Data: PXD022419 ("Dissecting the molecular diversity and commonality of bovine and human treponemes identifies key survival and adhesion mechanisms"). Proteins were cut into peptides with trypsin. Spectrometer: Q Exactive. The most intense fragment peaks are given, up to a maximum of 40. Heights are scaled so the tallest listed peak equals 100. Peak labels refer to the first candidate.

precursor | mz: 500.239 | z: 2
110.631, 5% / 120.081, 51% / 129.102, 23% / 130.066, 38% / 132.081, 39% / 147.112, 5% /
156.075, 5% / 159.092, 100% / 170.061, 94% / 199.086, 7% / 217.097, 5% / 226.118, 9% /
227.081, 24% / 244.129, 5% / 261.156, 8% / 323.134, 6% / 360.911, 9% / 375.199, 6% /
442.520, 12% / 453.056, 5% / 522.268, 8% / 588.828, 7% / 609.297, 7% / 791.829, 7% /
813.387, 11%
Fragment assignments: y1+ = 147.11; y2+ = 261.16; y3+ = 375.20; y4+ = 522.27; y5+ = 609.30; y7+ = 813.39; y1-H2O+ = 129.10; y2-NH3+ = 244.13; Imm-F = 120.08; Imm-W = 159.09
Sequence: WGFSFNNK [almost certain, 99%]
Molecular formula: C48H62N12O12 | Share of listed intensity explained: 45% | Bonds covered: 6 of 7 | Order not fixed by the main ion series: G2-F3